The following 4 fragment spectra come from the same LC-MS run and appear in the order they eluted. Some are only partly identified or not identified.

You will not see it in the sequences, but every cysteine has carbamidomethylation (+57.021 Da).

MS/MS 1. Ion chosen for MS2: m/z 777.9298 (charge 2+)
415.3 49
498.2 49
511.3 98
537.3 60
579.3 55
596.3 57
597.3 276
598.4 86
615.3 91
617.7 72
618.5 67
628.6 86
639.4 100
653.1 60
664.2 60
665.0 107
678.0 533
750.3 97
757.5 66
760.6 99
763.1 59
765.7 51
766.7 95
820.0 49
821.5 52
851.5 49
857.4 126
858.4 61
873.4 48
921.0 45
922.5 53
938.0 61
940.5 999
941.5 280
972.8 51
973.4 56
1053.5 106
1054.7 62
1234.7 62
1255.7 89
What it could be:
1. VTVN[Deamidated]SLPGFQPIGPK | confident
What each peak is:
415.3 49 b4
498.2 49 ?
511.3 98 y5
537.3 60 ?
579.3 55 ?
596.3 57 ?
597.3 276 b6-H2O
598.4 86 ?
615.3 91 b6
617.7 72 ?
618.5 67 ?
628.6 86 y12++
639.4 100 y6
653.1 60 ?
664.2 60 ?
665.0 107 ?
678.0 533 y13++
750.3 97 ?
757.5 66 ?
760.6 99 ?
763.1 59 ?
765.7 51 ?
766.7 95 ?
820.0 49 ?
821.5 52 ?
851.5 49 ?
857.4 126 ?
858.4 61 ?
873.4 48 ?
921.0 45 ?
922.5 53 y9-H2O
938.0 61 ?
940.5 999 y9
941.5 280 y9 13C
972.8 51 ?
973.4 56 ?
1053.5 106 y10
1054.7 62 y10 13C
1234.7 62 ?
1255.7 89 y12

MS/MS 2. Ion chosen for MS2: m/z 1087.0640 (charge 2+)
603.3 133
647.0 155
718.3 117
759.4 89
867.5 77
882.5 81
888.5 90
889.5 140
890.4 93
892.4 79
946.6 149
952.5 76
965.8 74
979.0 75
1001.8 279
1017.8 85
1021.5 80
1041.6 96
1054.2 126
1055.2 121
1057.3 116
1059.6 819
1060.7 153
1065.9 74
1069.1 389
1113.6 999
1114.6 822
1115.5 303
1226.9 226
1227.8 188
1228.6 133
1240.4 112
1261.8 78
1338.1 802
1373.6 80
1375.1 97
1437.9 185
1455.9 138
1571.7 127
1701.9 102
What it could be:
1. AVGKDNFTLIPEGIN[Deamidated]GIEER | fairly confident
What each peak is:
603.3 133 y5
647.0 155 ?
718.3 117 y6
759.4 89 ?
867.5 77 ?
882.5 81 ?
888.5 90 y8
889.5 140 ?
890.4 93 ?
892.4 79 ?
946.6 149 b9
952.5 76 ?
965.8 74 ?
979.0 75 ?
1001.8 279 ?
1017.8 85 y9
1021.5 80 ?
1041.6 96 b10-H2O
1054.2 126 ?
1055.2 121 ?
1057.3 116 ?
1059.6 819 b10
1060.7 153 b10 13C
1065.9 74 ?
1069.1 389 ?
1113.6 999 ?
1114.6 822 y10
1115.5 303 y10 13C
1226.9 226 ?
1227.8 188 ?
1228.6 133 ?
1240.4 112 ?
1261.8 78 ?
1338.1 802 ?
1373.6 80 ?
1375.1 97 ?
1437.9 185 b14-H2O
1455.9 138 b14
1571.7 127 ?
1701.9 102 ?

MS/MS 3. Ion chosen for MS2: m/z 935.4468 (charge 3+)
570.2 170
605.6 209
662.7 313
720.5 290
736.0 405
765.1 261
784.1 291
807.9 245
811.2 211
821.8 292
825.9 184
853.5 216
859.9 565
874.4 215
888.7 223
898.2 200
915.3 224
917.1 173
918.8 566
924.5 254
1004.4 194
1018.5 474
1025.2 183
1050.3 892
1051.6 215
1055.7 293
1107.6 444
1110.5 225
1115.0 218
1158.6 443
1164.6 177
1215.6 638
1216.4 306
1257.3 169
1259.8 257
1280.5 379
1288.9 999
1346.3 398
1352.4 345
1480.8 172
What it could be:
1. LNFNSEGEAEELM[Oxidation]VDN[Deamidated]WRPAQPLK | tentative
2. LNFNSEGEAEELM[Oxidation]VDNWRPAQ[Deamidated]PLK | doubtful
What each peak is (top candidate):
570.2 170 ?
605.6 209 ?
662.7 313 ?
720.5 290 ?
736.0 405 ?
765.1 261 ?
784.1 291 y13-H2O++
807.9 245 ?
811.2 211 ?
821.8 292 ?
825.9 184 ?
853.5 216 ?
859.9 565 y22+++
874.4 215 b8-NH3
888.7 223 ?
898.2 200 ?
915.3 224 ?
917.1 173 ?
918.8 566 ?
924.5 254 ?
1004.4 194 ?
1018.5 474 ?
1025.2 183 ?
1050.3 892 y18++
1051.6 215 ?
1055.7 293 ?
1107.6 444 ?
1110.5 225 y9
1115.0 218 y19++
1158.6 443 y20++
1164.6 177 ?
1215.6 638 y21++
1216.4 306 ?
1257.3 169 ?
1259.8 257 ?
1280.5 379 ?
1288.9 999 y22++
1346.3 398 y23++
1352.4 345 ?
1480.8 172 b13

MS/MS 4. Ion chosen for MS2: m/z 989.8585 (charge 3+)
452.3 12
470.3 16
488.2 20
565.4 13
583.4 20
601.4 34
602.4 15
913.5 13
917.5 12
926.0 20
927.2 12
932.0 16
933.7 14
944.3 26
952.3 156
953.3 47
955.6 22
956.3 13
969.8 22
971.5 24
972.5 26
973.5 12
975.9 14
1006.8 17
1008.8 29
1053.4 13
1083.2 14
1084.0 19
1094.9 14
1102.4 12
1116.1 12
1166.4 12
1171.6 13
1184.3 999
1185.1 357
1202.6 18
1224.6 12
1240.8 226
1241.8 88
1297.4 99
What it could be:
1. MENILSGNPLLNLTGPSQPQAN[Deamidated]FKVKR | doubtful
2. MENILSGNPLLN[Deamidated]LTGPSQPQANFKVKR | doubtful
3. MENILSGNPLLNLTGPSQPQ[Deamidated]ANFKVKR | doubtful
4. MENILSGNPLLNLTGPSQ[Deamidated]PQANFKVKR | doubtful
What each peak is (top candidate):
452.3 12 ?
470.3 16 ?
488.2 20 ?
565.4 13 ?
583.4 20 b5-H2O
601.4 34 b5
602.4 15 b5 13C
913.5 13 ?
917.5 12 ?
926.0 20 ?
927.2 12 ?
932.0 16 ?
933.7 14 ?
944.3 26 ?
952.3 156 ?
953.3 47 ?
955.6 22 ?
956.3 13 ?
969.8 22 ?
971.5 24 ?
972.5 26 ?
973.5 12 ?
975.9 14 ?
1006.8 17 ?
1008.8 29 ?
1053.4 13 ?
1083.2 14 ?
1084.0 19 ?
1094.9 14 ?
1102.4 12 ?
1116.1 12 ?
1166.4 12 ?
1171.6 13 ?
1184.3 999 y22++
1185.1 357 ?
1202.6 18 ?
1224.6 12 ?
1240.8 226 y23++
1241.8 88 ?
1297.4 99 y24++

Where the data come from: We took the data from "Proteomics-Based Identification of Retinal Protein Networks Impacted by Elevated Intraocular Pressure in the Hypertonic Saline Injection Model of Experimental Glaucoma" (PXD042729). The sample derives from Rattus norvegicus. Sample details: strain: Brown Norway; material: retina; health: ocular hypertension; treatment: hypertonic saline episcleral vein injection; time: 3 weeks after ocular hypertension. The digesting enzyme was trypsin. Measured on LTQ Orbitrap Velos. The fragment scans are low resolution (about ±0.5 m/z).